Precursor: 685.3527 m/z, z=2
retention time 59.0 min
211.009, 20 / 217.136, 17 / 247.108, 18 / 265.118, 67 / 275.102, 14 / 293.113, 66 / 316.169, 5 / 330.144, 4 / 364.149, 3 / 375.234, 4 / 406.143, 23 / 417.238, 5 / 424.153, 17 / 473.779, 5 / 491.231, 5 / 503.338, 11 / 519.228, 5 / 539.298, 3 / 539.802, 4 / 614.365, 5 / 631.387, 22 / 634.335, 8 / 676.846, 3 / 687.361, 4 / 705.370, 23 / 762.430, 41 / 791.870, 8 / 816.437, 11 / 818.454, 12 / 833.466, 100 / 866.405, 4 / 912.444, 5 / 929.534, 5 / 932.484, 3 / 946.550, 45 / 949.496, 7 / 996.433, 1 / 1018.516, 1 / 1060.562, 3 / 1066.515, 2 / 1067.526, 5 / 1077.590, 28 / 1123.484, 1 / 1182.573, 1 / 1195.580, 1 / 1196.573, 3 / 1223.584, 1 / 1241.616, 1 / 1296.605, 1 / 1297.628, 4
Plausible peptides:
1. EYMIAMQSLRK 99%
Mods: none | Elemental formula: C59H100N16O17S2 | Calculated monoisotopic mass: 1368.6894 Da | Precursor mass error: +1.1 ppm | Share of listed intensity explained: 71% | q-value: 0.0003 | Measured neutral mass: 1368.691 Da | Residues whose order the peaks leave open: E1-Y2, Q7-R10
Interpreted peaks: 265.12 (a2), 275.10 (b2-H2O), 293.11 (b2), 316.17 (int. MIA), 406.14 (b3-H2O), 417.24 (y7^2), 424.15 (b3), 473.78 (y8^2), 519.23 (b4-H2O), 539.30 (y9^2), 614.37 (y5-NH3), 631.39 (y5), 762.43 (y6), 816.44 (y7-NH3), 833.47 (y7), 946.55 (y8), 1060.56 (y9-NH3), 1077.59 (y9), 1223.58 (b10)

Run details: Taxonomy: Salmo salar. The digest was prepared with trypsin. Recorded on Q Exactive.